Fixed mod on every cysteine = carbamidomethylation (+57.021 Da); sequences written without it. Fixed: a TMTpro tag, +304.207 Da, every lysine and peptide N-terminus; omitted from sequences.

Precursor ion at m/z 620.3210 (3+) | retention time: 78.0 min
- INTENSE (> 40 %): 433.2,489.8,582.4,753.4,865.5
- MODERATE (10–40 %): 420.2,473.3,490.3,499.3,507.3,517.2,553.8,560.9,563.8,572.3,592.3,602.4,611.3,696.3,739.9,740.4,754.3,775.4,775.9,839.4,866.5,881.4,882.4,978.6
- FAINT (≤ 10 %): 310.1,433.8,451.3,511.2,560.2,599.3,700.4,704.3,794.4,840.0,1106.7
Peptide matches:
  TATTDAIQGPFAAQY (almost certain, 99%)
Molecular formula: C77[13C]7H128N18[15N]2O27
Mass error: -1.2 ppm
Share of listed intensity explained: 62%
Taxon: Streptomyces formicae
Fragment ions: y2 310.1 | b6²⁺ 433.2 | b7²⁺ 489.8 | b8²⁺ 553.8 | b9²⁺ 582.4 | y5 599.3 | y6 696.3 | b11²⁺ 704.3 | b12²⁺ 739.9 | y7 753.4 | y7 iso1 754.3 | b13²⁺ 775.4 | b5 794.4 | b14²⁺ 839.4 | b6 865.5 | b6 iso1 866.5 | y8 881.4 | y8 iso1 882.4 | b7 978.6 | b8 1106.7

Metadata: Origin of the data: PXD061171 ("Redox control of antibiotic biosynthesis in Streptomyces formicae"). Biological source: Streptomyces formicae. Sample conditions: material: whole-cell biomass; medium: SFM agar; time: 5 days growth. Proteins were digested with trypsin. Instrument: Orbitrap Eclipse (fragmentation by CID). Fragments were measured at unit resolution, so match them within 0.5 m/z.